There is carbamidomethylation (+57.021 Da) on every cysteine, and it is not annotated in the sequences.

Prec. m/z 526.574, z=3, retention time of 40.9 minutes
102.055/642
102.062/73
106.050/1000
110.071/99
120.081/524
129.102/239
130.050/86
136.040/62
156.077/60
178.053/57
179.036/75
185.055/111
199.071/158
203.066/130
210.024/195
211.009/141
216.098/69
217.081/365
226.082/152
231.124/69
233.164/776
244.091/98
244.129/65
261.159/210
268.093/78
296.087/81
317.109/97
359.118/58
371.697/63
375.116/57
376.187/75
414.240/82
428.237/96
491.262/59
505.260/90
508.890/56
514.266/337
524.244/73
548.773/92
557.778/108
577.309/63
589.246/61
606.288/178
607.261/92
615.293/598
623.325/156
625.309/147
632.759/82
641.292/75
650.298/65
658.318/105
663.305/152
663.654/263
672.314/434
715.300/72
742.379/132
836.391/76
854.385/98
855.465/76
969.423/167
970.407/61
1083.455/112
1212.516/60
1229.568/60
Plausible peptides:
  LFDKHTLGDSDNES	almost certain
Modified residues: none | Monoisotopic mass: 1576.7005 Da | Share of listed intensity explained: 69% | Bond coverage: 9 of 13 | Protein match: Ferritin heavy chain (FTH1, P02794) | Location: 170-183 | Organism: Homo sapiens | Neutral mass: 1576.700 Da
Peak assignments: Imm-E 102.055, y1 106.050, Imm-H 110.071, Imm-F 120.081, int DS-H2O 185.055, int DS 203.066, int NE-CO 216.098, y2-H2O 217.081, int NE-H2O 226.082, a2 233.164, int NE 244.091, b4-NH3++ 244.129, b2 261.159, int SDN 317.109, int DNE 359.118, b6++ 371.697, int GDSD 375.116, b3 376.187, b7++ 428.237, b9-H2O++ 505.260, b9++ 514.266, b10-H2O++ 548.773, b10++ 557.778, b11-H2O++ 606.288, b11++ 615.293, b5-H2O 623.325, b12-H2O++ 663.305, b12++ 672.314, b6 742.379, b7 855.465, b11 1229.568

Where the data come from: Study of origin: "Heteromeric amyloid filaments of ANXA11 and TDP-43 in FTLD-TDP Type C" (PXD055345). Taxonomy: Homo sapiens. Peptides were produced with chymotrypsin as the protease. Spectra were recorded on Q Exactive Plus using HCD fragmentation.